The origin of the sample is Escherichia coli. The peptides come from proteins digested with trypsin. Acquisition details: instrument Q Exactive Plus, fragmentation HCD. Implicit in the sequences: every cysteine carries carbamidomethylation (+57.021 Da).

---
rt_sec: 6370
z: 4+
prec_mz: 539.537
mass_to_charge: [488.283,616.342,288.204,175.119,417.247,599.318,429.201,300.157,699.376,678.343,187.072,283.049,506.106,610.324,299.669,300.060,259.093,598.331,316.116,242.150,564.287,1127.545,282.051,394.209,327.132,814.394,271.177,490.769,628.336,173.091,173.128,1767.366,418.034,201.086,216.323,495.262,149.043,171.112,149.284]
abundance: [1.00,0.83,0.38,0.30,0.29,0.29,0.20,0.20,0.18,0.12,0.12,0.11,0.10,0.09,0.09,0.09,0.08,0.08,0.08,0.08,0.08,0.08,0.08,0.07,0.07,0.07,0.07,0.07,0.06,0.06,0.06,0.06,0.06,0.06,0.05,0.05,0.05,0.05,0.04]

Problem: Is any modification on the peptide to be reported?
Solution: No reportable modification.

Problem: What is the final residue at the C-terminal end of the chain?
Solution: Arginine, written R.

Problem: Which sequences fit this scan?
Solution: LGEELDAAKAELDALQAEIR
Confidence: firm

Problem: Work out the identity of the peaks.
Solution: 171.112 -> b2 | 173.091 -> int AE-CO | 175.119 -> y1 | 187.072 -> int GE | 201.086 -> int AE | 242.150 -> int LQ | 259.093 -> int EE | 271.177 -> y2-NH3 | 288.204 -> y2 | 299.669 -> y5-H2O^2 | 300.157 -> b3 | 316.116 -> int GEE | 417.247 -> y3 | 429.201 -> b4 | 488.283 -> y4 | 564.287 -> b11^2 | 598.331 -> y5-H2O | 599.318 -> y5-NH3 | 616.342 -> y5 | 678.343 -> b13^2 | 1127.545 -> b11

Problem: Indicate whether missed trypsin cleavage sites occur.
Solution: The missed-cleavage count is 1, with no cut after K9.